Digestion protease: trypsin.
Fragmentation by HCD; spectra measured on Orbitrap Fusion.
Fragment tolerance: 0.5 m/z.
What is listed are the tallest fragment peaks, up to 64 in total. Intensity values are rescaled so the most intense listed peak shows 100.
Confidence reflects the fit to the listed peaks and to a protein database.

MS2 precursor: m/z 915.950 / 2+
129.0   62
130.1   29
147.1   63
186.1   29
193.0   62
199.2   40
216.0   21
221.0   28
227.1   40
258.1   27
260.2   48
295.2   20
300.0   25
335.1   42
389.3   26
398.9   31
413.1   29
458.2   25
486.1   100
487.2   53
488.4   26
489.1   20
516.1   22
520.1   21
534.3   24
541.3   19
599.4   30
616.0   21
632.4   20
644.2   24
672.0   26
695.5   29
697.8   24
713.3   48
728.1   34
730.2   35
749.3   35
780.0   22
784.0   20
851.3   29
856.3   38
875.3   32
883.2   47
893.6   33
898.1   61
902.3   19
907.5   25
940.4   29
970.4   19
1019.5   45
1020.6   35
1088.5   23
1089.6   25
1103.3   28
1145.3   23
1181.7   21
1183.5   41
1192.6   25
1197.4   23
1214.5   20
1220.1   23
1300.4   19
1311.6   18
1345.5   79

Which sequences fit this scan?
GYNANEYYEKLPELK [99%]

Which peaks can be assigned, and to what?
y1 +K 147.1
y2 +L 260.2
y3 +E 389.3
y4 +P 486.1
y5 +L 599.4
y7 +EK 856.3
y8 +Y 1019.5
y10 +EY 1311.6
y11(2+) +N 713.3
y12(2+) +A 749.3
b2 +GY 221.0
b3 +N 335.1
b5 +AN 520.1
b11 1345.5
y1-H2O 129.0
b10-H2O 1214.5
a2 193.0
y8 isotope 1020.6

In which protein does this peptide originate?
Alpha-1,4 glucan phosphorylase (pygl.S, Q63ZG6), residues 726 to 740; number of other genes with the same peptide: 1.

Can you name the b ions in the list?
b2, b3, b5 and b11.

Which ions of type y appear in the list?
y1, y2, y3, y4, y5, y7, y8, y10, y11 and y12.

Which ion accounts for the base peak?
What appears at m/z 486.1 is y4, namely the last 4 residues (PELK), charge 1+.